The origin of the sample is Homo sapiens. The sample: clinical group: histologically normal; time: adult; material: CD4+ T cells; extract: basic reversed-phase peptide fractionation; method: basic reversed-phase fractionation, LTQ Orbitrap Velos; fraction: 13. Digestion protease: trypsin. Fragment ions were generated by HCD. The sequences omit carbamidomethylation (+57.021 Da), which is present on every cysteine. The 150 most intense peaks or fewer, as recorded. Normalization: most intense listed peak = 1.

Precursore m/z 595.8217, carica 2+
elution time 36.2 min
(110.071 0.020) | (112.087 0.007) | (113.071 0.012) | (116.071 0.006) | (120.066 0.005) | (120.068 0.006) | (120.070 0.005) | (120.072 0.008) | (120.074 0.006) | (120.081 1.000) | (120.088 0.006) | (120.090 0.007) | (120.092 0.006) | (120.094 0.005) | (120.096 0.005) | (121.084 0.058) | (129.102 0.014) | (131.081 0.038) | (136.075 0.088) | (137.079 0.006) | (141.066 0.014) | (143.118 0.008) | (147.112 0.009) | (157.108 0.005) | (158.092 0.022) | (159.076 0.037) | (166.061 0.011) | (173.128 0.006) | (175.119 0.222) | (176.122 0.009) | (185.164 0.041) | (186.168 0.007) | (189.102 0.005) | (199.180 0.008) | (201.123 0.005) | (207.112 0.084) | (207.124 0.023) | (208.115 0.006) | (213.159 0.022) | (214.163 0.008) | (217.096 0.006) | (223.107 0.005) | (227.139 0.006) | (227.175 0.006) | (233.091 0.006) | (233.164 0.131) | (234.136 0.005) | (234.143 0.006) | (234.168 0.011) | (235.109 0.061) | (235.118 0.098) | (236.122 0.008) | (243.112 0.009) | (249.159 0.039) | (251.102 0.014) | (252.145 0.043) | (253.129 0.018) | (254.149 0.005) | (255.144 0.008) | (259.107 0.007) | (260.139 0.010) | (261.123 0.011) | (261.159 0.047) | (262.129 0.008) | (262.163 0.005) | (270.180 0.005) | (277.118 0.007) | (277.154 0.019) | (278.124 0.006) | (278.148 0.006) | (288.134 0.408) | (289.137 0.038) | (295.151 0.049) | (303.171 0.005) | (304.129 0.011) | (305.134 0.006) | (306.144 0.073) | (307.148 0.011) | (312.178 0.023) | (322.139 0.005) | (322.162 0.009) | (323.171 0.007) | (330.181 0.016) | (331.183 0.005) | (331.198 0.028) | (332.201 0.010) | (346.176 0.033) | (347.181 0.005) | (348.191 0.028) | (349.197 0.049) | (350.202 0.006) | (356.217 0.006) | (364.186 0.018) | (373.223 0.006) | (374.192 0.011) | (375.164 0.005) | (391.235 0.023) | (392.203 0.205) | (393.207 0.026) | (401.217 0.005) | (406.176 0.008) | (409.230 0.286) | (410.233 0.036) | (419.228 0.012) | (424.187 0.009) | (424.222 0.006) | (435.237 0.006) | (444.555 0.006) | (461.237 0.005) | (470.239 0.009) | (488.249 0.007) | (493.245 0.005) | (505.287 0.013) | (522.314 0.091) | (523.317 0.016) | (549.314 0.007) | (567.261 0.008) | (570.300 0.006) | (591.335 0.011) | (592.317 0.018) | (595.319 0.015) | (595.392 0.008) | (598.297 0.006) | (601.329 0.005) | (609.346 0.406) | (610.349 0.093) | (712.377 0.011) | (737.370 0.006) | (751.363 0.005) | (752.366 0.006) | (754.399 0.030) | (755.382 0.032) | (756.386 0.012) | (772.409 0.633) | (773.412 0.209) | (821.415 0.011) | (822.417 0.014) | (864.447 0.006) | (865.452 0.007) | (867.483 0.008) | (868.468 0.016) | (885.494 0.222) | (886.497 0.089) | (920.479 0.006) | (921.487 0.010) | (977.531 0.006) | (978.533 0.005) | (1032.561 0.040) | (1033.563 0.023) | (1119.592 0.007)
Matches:
1. ASFLYSLPHR, probability 99%
Modifications: none
Molecular formula: C56H83N15O14
Precursor mass error: +3.7 ppm
Protein's organism: Homo sapiens
Neutral mass: 1189.629 Da
Fragment assignments: 110.071 is imm H; 112.087 is imm R-NH3; 120.081 is imm F; 131.081 is a2; 136.075 is imm Y; 137.079 is imm Y 13C; 141.066 is b2-H2O; 157.108 is y1-H2O; 158.092 is y1-NH3; 159.076 is b2; 173.128 is internal-SL-CO; 175.119 is y1; 176.122 is y1 13C; 201.123 is internal-SL; 207.112 is internal-SF-CO; 207.124 is internal-PH-CO; 208.115 is internal-SF-CO 13C; 217.096 is internal-SF-H2O; 223.107 is internal-YS-CO; 233.091 is internal-YS-H2O; 233.164 is internal-FL-CO; 234.168 is internal-FL-CO 13C; 235.109 is internal-SF; 235.118 is internal-PH; 236.122 is internal-PH 13C; 249.159 is internal-LY-CO; 251.102 is internal-YS; 261.159 is internal-FL; 262.163 is internal-FL 13C; 277.154 is internal-LY; 278.148 is a3; 288.134 is b3-H2O; 289.137 is b3-H2O 13C; 295.151 is y2-NH3; 306.144 is b3; 307.148 is b3 13C; 312.178 is y2; 330.181 is internal-SFL-H2O; 331.183 is internal-SFL-H2O 13C; 346.176 is internal-LYS-H2O; 347.181 is internal-LYS-H2O 13C; 348.191 is internal-SFL; 364.186 is internal-LYS; 391.235 is a4; 392.203 is y3-NH3; 393.207 is y3-NH3 13C; 401.217 is b4-H2O; 409.230 is y3; 410.233 is y3 13C; 419.228 is b4; 424.222 is internal-FLY; 435.237 is internal-SLPH; 461.237 is internal-YSLP; 505.287 is y4-NH3; 522.314 is y4; 523.317 is y4 13C; 591.335 is y5-H2O; 592.317 is y5-NH3; 609.346 is y5; 610.349 is y5 13C; 754.399 is y6-H2O; 755.382 is y6-NH3; 756.386 is y6-NH3 13C; 772.409 is y6; 773.412 is y6 13C; 867.483 is y7-H2O; 868.468 is y7-NH3; 885.494 is y7; 886.497 is y7 13C; 1032.561 is y8; 1033.563 is y8 13C; 1119.592 is y9